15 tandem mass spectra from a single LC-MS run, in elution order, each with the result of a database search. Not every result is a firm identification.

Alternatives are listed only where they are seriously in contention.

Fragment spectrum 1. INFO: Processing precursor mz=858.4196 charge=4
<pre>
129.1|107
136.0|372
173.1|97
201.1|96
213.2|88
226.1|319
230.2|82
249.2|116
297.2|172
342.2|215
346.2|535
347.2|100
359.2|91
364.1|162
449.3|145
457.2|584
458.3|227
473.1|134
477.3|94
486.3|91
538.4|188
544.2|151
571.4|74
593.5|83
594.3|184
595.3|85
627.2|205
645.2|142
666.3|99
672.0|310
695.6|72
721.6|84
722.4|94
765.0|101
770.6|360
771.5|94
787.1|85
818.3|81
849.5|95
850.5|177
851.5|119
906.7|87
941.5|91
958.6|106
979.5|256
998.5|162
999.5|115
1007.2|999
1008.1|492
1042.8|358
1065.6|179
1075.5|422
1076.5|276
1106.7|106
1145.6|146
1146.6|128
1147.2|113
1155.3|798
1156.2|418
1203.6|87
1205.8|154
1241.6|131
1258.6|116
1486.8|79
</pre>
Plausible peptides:
1. VTYIPDEMATPQAPSQQLQQQPQQQHPQGR with an M+1 precursor (confidence 0.50)
2. VTYIPDEMATPQAPSQQ(+0.98)LQQQPQQQHPQGR (confidence 0.15)
3. VTYIPDEMATPQAPSQQLQ(+0.98)QQPQQQHPQGR (confidence 0.10)
4. VTYIPDEMATPQ(+0.98)APSQQLQQQPQQQHPQGR (confidence 0.05)
Measured neutral mass: 3429.649 Da (M+1 peak)
Fragment annotation (top candidate):
ion	m/z
Y immonium	136.0
a2	173.1
b2	201.1
y3-18	342.2
b3-18	346.2
b3	364.1
a4	449.3
y4	457.2
y4 13C	458.3
b4	477.3
y9^2	538.4
y5	594.3
y5 13C	595.3
y17^3	672.0
y18^3	695.6
y6	722.4
y20^3	770.6
y13^2	787.1
b7	818.3
y7	850.5
y7 13C	851.5
y16^2	958.6
y17^2	1007.2
y18^2	1042.8
y9	1075.5
y9 13C	1076.5
y19^2	1106.7
y20^2	1155.3
y10	1203.6
y21^2	1205.8
a14	1486.8

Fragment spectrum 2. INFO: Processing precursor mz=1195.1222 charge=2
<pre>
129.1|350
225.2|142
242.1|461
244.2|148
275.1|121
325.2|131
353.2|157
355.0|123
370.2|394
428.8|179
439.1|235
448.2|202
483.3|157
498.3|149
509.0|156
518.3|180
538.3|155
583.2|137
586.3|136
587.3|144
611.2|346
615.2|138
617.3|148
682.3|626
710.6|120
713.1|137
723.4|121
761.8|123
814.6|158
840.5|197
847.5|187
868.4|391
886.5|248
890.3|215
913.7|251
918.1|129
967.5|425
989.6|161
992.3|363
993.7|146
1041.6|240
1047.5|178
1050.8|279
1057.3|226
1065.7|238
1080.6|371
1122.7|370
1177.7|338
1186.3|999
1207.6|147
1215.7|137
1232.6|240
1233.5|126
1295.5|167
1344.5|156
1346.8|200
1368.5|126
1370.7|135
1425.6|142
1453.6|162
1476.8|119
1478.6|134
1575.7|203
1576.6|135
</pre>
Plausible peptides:
1. KLQIQCVVEDDKVGTDVLEEK with an M+1 precursor (confidence 0.99)
Calculated mass: 2387.2254 Da; Bonds covered: 11 of 20; Measured neutral mass: 2388.230 Da (M+1 peak)
Fragment annotation:
ion	m/z
y1-18	129.1
b2-17	225.2
b2	242.1
b3-17	353.2
b3	370.2
b4	483.3
y4	518.3
b5	611.2
y5	617.3
b16^2	886.5
y8	890.3
y9	989.6
b9	1041.6
y11	1232.6
y11 13C	1233.5
y14	1575.7
y14 13C	1576.6

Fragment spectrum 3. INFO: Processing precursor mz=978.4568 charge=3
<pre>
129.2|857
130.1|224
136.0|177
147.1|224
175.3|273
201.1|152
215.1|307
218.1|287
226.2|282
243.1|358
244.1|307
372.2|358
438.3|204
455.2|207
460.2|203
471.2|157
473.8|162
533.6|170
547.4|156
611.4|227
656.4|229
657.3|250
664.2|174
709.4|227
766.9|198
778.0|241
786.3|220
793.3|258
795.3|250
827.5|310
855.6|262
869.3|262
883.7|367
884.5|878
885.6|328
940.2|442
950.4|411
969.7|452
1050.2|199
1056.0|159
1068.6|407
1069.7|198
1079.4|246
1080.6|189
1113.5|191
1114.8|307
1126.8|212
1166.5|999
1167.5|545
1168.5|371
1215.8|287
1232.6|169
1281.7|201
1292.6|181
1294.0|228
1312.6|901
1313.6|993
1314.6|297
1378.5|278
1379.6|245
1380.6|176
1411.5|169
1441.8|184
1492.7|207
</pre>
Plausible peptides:
1. LEEMGFKDTDPDNKPFSLQETYEAK with an M+1 precursor (confidence 0.90)
2. LEEMGFKDTDPDNKPFSLQ(+0.98)ETYEAK (confidence 0.10)
Either deamidation, or the instrument picked a heavier isotope.
Calculated mass: 2931.3484 Da; Bonds covered: 14 of 24; Measured neutral mass: 2932.349 Da (M+1 peak)
Fragment annotation (top candidate):
ion	m/z
y1-18	129.2
Y immonium	136.0
y1	147.1
y2-17	201.1
a2	215.1
y2	218.1
b2	243.1
b3	372.2
y5	611.4
y13^2	778.0
y15^2	883.7
b8	950.4
y9	1068.6
y9 13C	1069.7
y19^2	1113.5
b10	1166.5
b10 13C	1167.5
y21^2	1215.8
b22^2	1294.0
y11	1312.6
b12	1378.5
b12 13C	1379.6
b13	1492.7

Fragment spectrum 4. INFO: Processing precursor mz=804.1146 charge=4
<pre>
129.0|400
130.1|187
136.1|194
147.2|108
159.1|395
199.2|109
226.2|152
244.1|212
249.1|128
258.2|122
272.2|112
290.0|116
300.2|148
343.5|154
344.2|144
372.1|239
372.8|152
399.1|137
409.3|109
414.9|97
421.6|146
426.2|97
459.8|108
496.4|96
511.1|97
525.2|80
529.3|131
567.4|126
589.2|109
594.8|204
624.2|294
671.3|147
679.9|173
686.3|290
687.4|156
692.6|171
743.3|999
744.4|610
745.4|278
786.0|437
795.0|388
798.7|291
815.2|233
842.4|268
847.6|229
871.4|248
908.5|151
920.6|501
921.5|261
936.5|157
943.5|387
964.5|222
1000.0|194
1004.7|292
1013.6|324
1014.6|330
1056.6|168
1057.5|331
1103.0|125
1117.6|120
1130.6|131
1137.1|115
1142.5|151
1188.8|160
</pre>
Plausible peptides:
1. DEHEHTYDDKEEVVLWMNTVGPYHNR (confidence 0.90)
Calculated mass: 3212.4258 Da; Bonds covered: 11 of 25; Measured neutral mass: 3212.429 Da
Fragment annotation:
ion	m/z
Y immonium	136.1
W immonium	159.1
y3	426.2
b4	511.1
y9^2	529.3
y4	589.2
y10^2	594.8
y5	686.3
y5 13C	687.4
y6	743.3
y6 13C	744.4
y7	842.4
b15^2	920.6
y8	943.5
b16^2	1013.6
y9	1057.5
b9	1142.5

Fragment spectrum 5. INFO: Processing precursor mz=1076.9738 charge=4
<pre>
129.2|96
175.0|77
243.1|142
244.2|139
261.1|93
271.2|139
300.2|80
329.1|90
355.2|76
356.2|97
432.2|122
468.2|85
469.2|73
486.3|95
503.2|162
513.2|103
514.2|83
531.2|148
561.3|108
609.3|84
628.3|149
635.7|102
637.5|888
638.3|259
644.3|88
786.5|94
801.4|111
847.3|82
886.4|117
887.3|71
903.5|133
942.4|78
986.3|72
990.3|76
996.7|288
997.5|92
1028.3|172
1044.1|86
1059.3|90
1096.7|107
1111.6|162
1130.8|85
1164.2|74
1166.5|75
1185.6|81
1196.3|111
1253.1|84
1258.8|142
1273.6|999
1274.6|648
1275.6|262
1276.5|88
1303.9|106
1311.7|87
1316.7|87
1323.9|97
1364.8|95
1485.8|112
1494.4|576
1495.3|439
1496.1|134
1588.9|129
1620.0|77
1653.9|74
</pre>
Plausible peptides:
1. MENGVLGNALEGMPEDEEEGEKEEDANIPSADNLDEKER with an M+2 precursor (confidence 0.35)
2. MENGVLGNALEGMPEDEEEGEKEEDAN(+0.98)IPSADNLDEKER with an M+1 precursor (confidence 0.25)
3. MENGVLGN(+0.98)ALEGMPEDEEEGEKEEDANIPSADNLDEKER with an M+1 precursor (confidence 0.25)
Either deamidation, or the instrument picked a heavier isotope.
Measured neutral mass: 4303.866 Da (M+2 peak)
Fragment annotation (top candidate):
ion	m/z
y1	175.0
b2-18	243.1
b2	261.1
y3	432.2
a5	503.2
b5-18	513.2
b5	531.2
y4	561.3
y11^2	637.5
b6	644.3
y14^2	786.5
b9	886.4
b9 13C	887.3
y7	903.5
y26^3	996.7
y28^3	1059.3
b11-17	1111.6
b12 or y21-18^2	1185.6
y11	1273.6
y11 13C	1274.6
b13	1316.7
y23^2	1323.9
y26^2	1494.4

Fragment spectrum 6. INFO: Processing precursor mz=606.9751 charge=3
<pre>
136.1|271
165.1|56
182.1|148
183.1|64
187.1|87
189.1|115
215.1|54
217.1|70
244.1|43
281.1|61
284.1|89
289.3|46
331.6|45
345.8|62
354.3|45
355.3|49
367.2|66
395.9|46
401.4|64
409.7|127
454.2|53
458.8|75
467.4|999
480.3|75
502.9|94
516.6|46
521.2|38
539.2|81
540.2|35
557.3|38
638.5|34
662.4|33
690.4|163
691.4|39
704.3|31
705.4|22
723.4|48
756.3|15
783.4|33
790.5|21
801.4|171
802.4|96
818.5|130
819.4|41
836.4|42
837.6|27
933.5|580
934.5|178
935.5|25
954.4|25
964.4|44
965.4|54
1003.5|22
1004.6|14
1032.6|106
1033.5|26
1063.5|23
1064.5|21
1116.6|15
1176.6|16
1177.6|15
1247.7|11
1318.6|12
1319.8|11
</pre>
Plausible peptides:
1. SEPSVAALVYPFTGDHK with an M+1 precursor (confidence 0.99)
Calculated mass: 1816.8996 Da; Bonds covered: 10 of 16; Measured neutral mass: 1817.903 Da (M+1 peak)
Fragment annotation:
ion	m/z
Y immonium	136.1
a2	189.1
b2	217.1
y2	284.1
y13-18^3	467.4
y5-18	539.2
y5	557.3
y6	704.3
y7-18	783.4
y7	801.4
y7 13C	802.4
y8	964.4
y9	1063.5
y10	1176.6
y10 13C	1177.6
y11	1247.7
y12	1318.6
y12 13C	1319.8

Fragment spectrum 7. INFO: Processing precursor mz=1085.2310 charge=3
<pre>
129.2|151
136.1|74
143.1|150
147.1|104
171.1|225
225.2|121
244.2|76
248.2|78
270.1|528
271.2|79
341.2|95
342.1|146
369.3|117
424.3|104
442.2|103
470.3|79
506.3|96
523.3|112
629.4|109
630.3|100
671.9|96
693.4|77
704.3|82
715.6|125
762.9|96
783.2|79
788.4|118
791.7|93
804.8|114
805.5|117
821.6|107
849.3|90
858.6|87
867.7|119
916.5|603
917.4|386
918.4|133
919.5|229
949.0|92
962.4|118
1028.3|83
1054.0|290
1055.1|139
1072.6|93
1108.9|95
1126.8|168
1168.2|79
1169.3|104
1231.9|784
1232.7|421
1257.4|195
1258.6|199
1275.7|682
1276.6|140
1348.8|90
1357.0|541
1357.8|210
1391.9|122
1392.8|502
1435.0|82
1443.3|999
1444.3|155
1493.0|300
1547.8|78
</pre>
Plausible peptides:
1. GIVVTAYSPLGSPDR(+0.98)PWAKPEDPSLLEETK (confidence 0.25)
Measured neutral mass: 3252.671 Da
Fragment annotation:
ion	m/z
Y immonium	136.1
a2	143.1
y1	147.1
b2	171.1
y2	248.2
b3	270.1
a4	341.2
b4	369.3
b5	470.3
y4	506.3
b6-18	523.3
y11^2	629.4
y12^2	693.4
y8	916.5
y8 13C	917.4
y16^2	949.0
y26^3	962.4
y20^2	1126.8
y22^2	1231.9
y23^2	1275.7
y24^2	1357.0
y25^2	1392.8
y26^2	1443.3
y27^2	1493.0

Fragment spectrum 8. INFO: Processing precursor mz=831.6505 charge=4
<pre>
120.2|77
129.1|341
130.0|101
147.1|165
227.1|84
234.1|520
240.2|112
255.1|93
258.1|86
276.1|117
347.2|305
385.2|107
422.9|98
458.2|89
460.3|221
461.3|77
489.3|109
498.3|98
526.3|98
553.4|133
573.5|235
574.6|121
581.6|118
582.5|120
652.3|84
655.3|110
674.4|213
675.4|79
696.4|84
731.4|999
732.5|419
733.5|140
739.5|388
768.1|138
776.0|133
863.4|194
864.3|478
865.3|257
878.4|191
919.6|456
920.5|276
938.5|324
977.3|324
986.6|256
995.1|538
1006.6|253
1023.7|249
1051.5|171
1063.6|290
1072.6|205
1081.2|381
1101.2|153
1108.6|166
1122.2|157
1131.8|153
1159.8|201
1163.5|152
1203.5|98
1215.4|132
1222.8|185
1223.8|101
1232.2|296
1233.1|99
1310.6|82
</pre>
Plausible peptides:
1. KESE(-18.01)SCDCLQGFQLTHSLGGGTGSGMGTLLISK (confidence 0.15)
2. KESESCD(-18.01)CLQGFQLTHSLGGGTGSGMGTLLISK (confidence 0.15)
3. KESES(-18.01)CDCLQGFQLTHSLGGGTGSGMGTLLISK (confidence 0.15)
4. KES(-18.01)ESCDCLQGFQLTHSLGGGTGSGMGTLLISK (confidence 0.15)
These differ only in where the modification sits.
Measured neutral mass: 3322.573 Da
Fragment annotation (top candidate):
ion	m/z
F immonium	120.2
y1-18	129.1
y1	147.1
y2	234.1
b2-18	240.2
b2	258.1
y3	347.2
y4	460.3
y4 13C	461.3
b9^2	489.3
b5-17	526.3
b10^2	553.4
y5	573.5
b11^2	581.6
b12^2	655.3
y6	674.4
y6 13C	675.4
y7	731.4
y7 13C	732.5
b14^2	776.0
b8	864.3
b8 13C	865.3
y9	919.6
y9 13C	920.5
b17^2	938.5
b9	977.3
b18^2	995.1
y10	1006.6
b19^2	1023.7
y11	1063.6
y23-18^2	1101.2
b22-18^2	1122.2
b23^2	1159.8
b24^2	1203.5

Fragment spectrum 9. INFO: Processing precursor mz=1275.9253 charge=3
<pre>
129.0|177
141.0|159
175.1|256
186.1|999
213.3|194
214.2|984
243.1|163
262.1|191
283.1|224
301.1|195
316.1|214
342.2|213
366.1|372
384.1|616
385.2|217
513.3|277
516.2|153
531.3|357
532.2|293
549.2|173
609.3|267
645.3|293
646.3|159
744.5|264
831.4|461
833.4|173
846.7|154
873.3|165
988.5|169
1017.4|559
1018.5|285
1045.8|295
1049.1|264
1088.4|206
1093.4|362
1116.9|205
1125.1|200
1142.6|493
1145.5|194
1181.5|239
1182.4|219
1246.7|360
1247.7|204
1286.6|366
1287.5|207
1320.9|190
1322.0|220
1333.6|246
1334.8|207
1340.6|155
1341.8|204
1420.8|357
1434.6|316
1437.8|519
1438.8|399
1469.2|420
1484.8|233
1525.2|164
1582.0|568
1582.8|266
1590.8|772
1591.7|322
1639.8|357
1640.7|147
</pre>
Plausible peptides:
1. NVSTFPDEPTS(+79.97)PLQEKNQNGQTSTQWSVEEIVR (confidence 0.90)
Calculated mass: 3824.7531 Da; Bonds covered: 21 of 32; Protein: Importin subunit alpha (kpna2.L, Q7ZYI0); Taxon: Xenopus laevis; Measured neutral mass: 3824.754 Da
Fragment annotation:
ion	m/z
y1	175.1
a2	186.1
b2	214.2
b3-18	283.1
b3	301.1
b4-18	384.1
b4-18 13C	385.2
y4	516.2
b5-18	531.3
b5	549.2
y5	645.3
y6	744.5
y7	831.4
b8-17	873.3
y17^2	988.5
y8	1017.4
y8 13C	1018.5
b10	1088.4
y28^3	1093.4
y19^2	1116.9
y29^3	1142.6
y9	1145.5
y20^2	1181.5
y10	1246.7
y10 13C	1247.7
y22^2	1286.6
y23-98^2	1320.9
y11	1333.6
y11 13C	1334.8
y12	1434.6
y25^2	1469.2
y27^2	1590.8

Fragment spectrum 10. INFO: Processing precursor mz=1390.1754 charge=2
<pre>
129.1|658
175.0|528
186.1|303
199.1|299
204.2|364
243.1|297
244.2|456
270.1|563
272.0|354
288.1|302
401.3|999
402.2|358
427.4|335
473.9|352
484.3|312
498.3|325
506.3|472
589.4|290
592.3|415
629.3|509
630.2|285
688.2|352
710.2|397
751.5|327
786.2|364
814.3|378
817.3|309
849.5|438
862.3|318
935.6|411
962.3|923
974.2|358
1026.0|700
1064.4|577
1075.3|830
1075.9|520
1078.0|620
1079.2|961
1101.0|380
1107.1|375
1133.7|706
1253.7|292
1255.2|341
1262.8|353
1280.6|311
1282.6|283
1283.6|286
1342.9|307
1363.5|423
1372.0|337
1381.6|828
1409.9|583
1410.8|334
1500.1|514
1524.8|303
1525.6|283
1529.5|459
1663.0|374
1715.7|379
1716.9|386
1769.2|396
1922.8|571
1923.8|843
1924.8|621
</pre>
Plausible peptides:
1. SSILLDVKPWDDETDMGKLEECVR with an M+1 precursor (confidence 0.90)
Calculated mass: 2777.3252 Da; Bonds covered: 10 of 23; Measured neutral mass: 2778.336 Da (M+1 peak)
Fragment annotation:
ion	m/z
y1 or b2	175.0
b3-18	270.1
b3	288.1
b4	401.3
b4 13C	402.2
y4	506.3
b6	629.3
b9-18	935.6
y16^2	962.3
y17^2	1026.0
y9	1064.4
y11	1280.6
y12	1409.9
y12 13C	1410.8
y13	1524.8
y16	1922.8

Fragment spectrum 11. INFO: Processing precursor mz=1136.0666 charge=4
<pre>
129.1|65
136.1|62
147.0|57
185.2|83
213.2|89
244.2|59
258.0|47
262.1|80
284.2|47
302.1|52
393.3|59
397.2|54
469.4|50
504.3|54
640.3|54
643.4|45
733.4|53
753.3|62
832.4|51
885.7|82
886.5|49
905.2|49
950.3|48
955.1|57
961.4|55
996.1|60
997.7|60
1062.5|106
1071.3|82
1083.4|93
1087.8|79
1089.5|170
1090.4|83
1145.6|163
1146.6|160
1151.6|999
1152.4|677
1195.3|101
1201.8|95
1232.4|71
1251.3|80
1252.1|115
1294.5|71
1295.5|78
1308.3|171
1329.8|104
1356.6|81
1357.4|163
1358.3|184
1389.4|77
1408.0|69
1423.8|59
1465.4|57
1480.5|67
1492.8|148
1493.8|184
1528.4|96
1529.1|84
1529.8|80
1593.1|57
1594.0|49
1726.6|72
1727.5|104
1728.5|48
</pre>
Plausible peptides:
1. IVFNGEGDQEPGLEAGDVVIVLDQKEHDIYQRQDNDLIMK with an M+1 precursor (confidence 0.80)
Measured neutral mass: 4540.237 Da (M+1 peak)
Fragment annotation:
ion	m/z
y1-18	129.1
Y immonium	136.1
y1	147.0
a2	185.2
b2	213.2
y4	504.3
b6-17	643.4
y6	733.4
b8	832.4
y22^3	905.2
y27^3	1062.5
b10-18	1071.3
b10	1089.5
b10 13C	1090.4
y30^3	1151.6
y19^2	1201.8
y20^2	1251.3
y34^3	1294.5
b13	1356.6
y22^2	1357.4
y11	1423.8
y25^2	1492.8
b28-18^2	1493.8
y26^2	1528.4
y27^2	1593.1
y30^2	1726.6

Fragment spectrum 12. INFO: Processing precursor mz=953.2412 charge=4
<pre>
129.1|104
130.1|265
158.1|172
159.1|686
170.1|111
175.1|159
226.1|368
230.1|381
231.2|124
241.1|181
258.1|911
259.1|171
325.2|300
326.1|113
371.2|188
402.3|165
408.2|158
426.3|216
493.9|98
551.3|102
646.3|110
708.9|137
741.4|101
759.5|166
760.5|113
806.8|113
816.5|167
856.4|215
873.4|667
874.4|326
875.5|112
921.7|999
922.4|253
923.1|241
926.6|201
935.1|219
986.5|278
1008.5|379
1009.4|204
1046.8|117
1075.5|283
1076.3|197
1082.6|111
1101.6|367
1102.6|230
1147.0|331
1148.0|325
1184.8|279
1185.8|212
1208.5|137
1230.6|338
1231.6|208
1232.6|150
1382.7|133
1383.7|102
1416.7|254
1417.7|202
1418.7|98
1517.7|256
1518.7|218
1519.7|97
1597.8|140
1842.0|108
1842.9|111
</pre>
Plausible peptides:
1. WALSQSN(+0.98)PSALRETVVEVPQVTWEDIGGLEDVKR (confidence 0.25)
2. WALSQSNPSALRETVVEVPQVTWEDIGGLEDVKR with an M+1 precursor (confidence 0.20)
3. WALSQSNPSALRETVVEVPQ(+0.98)VTWEDIGGLEDVKR (confidence 0.15)
4. WALSQ(+0.98)SNPSALRETVVEVPQVTWEDIGGLEDVKR (confidence 0.15)
Measured neutral mass: 3808.936 Da
Fragment annotation (top candidate):
ion	m/z
y1-17	158.1
W immonium	159.1
y1	175.1
a2	230.1
b2	258.1
b3	371.2
y3	402.3
y9^2	493.9
y10^2	551.3
y5	646.3
y12^2	708.9
y6-18	741.4
y6 or y13^2	759.5
y7	816.5
y8-17	856.4
y8	873.4
y8 13C	874.4
y16^2	921.7
b17-18^2	926.6
y9	986.5
y27^3	1008.5
y28^3	1046.8
y29^3	1075.5
y10	1101.6
y10 13C	1102.6
b21^2	1147.0
y33^3	1208.5
y11	1230.6
y11 13C	1231.6
y12	1416.7
y12 13C	1417.7
y13	1517.7
y13 13C	1518.7
y16	1842.0
y16 13C	1842.9

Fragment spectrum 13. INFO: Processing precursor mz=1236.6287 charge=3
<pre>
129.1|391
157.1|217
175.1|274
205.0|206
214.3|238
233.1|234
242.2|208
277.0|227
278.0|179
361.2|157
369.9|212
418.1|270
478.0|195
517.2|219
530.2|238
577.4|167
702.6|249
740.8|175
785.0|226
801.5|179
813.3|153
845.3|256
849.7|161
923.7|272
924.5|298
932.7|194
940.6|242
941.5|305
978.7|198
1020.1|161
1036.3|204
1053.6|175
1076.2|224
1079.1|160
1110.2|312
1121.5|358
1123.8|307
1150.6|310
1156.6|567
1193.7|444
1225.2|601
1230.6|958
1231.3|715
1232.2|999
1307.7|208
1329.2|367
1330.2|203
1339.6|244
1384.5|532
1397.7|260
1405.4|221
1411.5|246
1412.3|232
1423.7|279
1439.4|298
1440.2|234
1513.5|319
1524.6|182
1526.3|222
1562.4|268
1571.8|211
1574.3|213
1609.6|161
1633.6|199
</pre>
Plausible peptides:
1. QIKDTGANLAICQWGFDDEANHLLLQNELPAIR with an M+1 precursor (confidence 0.80)
Measured neutral mass: 3706.864 Da (M+1 peak)
Fragment annotation:
ion	m/z
y1-18	157.1
y1	175.1
a2	214.3
b2	242.2
y14^2	801.5
y16^2	923.7
b9-17	924.5
y8	940.6
b9	941.5
y9 or b19^2	1053.6
y32^3	1193.7
p-18^3	1230.6
b25^2	1384.5
b26-18^2	1439.4
a15	1571.8

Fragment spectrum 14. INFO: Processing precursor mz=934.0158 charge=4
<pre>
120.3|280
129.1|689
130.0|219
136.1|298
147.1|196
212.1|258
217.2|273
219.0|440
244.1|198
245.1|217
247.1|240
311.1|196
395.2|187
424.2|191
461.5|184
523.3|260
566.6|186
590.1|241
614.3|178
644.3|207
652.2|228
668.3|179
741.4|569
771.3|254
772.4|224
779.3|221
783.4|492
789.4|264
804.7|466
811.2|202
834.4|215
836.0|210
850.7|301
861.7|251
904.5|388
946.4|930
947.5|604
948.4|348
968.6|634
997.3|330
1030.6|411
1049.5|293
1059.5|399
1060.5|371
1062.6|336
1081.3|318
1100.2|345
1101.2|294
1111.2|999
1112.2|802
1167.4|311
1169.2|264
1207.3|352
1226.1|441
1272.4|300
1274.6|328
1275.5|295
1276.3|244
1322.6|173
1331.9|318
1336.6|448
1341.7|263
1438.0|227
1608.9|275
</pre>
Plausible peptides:
1. VFSPNVVNLTLVDLPGMTKVPVGDQPKDIEIQIR with an M+1 precursor (confidence 0.85)
Calculated mass: 3731.0332 Da; Bonds covered: 9 of 33; Measured neutral mass: 3732.034 Da (M+1 peak)
Fragment annotation:
ion	m/z
F immonium	120.3
a2	219.0
b2	247.1
b6	644.3
y20^3	741.4
y6	771.3
y14^2	804.7
y17^2	968.6
y27^3	997.3
y28^3	1030.6
y19^2	1062.6
y20^2	1111.2
y23^2	1274.6
b15	1608.9

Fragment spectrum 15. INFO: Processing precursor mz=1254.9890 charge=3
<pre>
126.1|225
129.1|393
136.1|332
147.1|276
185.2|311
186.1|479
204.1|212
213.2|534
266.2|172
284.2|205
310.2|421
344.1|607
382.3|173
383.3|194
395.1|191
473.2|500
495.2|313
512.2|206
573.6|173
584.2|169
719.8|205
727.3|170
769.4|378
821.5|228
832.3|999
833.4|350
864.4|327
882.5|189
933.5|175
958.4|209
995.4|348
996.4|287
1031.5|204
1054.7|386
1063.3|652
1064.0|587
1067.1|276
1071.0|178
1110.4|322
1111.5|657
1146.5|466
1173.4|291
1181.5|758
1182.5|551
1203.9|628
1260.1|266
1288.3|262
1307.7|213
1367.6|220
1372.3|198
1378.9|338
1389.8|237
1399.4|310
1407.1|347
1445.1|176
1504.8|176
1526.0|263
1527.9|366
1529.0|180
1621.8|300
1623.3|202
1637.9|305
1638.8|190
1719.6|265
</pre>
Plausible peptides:
1. VLLPVSVEEYQVGQLFSVAEASKDNTGGGEGIEVLK with an M+1 precursor (confidence 0.85)
Calculated mass: 3760.9411 Da; Bonds covered: 8 of 35; Protein: Phosphatidylinositol transfer protein, beta L homeolog (pitpnbl.L, Q7T0Q4); Taxon: Xenopus laevis; Measured neutral mass: 3761.945 Da (M+1 peak)
Fragment annotation:
ion	m/z
y1-18	129.1
Y immonium	136.1
y1	147.1
a2	185.2
b2	213.2
y10	958.4
y21^2	1054.7
y22^2 or b10-18	1111.5
y33^3	1146.5
y12 or b22^2	1173.4
y24^2	1203.9
y27-18^2	1389.8
y29^2	1527.9
b32^2	1637.9

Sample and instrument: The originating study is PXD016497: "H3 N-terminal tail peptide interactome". The sample was obtained from Xenopus laevis. Experimental condition: material: egg extract; extract: biotinylated H3.3 N-terminal tail peptide pull-down, streptavidin beads. The peptides come from proteins digested with trypsin. The fragmentation method was HCD, and the measurements were made on Orbitrap Fusion. Fragment masses are of low resolution, good to about 0.5 m/z.